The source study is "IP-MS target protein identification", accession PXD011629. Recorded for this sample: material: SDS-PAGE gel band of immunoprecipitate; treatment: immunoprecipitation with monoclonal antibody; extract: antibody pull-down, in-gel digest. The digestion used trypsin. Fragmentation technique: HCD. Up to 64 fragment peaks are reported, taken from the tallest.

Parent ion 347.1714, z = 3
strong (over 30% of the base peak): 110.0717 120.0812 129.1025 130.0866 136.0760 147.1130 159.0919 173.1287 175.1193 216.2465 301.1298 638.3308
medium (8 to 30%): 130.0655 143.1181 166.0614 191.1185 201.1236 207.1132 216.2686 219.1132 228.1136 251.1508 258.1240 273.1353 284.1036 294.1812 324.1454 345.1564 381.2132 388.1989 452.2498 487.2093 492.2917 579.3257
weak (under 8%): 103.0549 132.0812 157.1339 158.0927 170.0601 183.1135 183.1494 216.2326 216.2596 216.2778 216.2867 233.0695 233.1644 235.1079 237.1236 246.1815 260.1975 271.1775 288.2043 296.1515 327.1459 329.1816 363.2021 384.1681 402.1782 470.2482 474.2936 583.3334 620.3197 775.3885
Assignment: TYHWASFK
Confidence in the match: confident, 99%
Modifications: none; Molecular formula: C51H66N12O12; Theoretical neutral mass: 1038.4923 Da; Precursor mass error: +0.1 ppm
Peak labels: 110.07 = imm(H); 120.08 = imm(F); 129.10 = y(1)-H2O+; 130.09 = y(1)-NH3+; 136.08 = imm(Y); 147.11 = y(1)+; 159.09 = imm(W); 207.11 = SF-CO internal; 235.11 = SF internal; 237.12 = a(2)+; 258.12 = WA internal; 273.14 = YH-CO internal; 294.18 = y(2)+; 296.15 = HW-CO internal; 301.13 = YH internal; 324.15 = HW internal; 327.15 = WAS-H2O internal; 345.16 = WAS internal; 363.20 = y(3)-H2O+; 381.21 = y(3)+; 384.17 = b(3)-H2O+; 388.20 = y(6)++; 402.18 = b(3)+; 452.25 = y(4)+; 487.21 = YHW internal; 620.32 = y(5)-H2O+; 638.33 = y(5)+; 775.39 = y(6)+